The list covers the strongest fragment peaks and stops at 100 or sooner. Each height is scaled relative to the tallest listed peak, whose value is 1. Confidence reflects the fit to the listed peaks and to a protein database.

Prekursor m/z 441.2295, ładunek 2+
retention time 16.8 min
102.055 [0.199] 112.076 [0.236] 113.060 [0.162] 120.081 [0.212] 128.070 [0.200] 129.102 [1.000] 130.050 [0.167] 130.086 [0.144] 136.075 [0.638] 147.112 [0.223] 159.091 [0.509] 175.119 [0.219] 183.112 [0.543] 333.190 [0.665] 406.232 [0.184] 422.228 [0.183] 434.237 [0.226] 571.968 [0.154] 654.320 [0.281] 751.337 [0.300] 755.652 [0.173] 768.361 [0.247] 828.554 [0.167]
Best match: LNGYTWK [0.99]
Explained intensity: 60%
Protein: Aspergillopepsin-1 (pepA, P41748)
Order not shown by the fragments: G3-Y4
What each peak is: 129.102 [y1-H2O+] | 130.086 [y1-NH3+] | 136.075 [imm(Y)] | 147.112 [y1+] | 159.091 [imm(W)] | 333.190 [y2+] | 434.237 [y3+] | 654.320 [y5+] | 751.337 [y6-NH3+] | 768.361 [y6+]

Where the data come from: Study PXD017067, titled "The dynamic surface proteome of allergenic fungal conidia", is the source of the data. Digest: trypsin. Instrument: Q Exactive.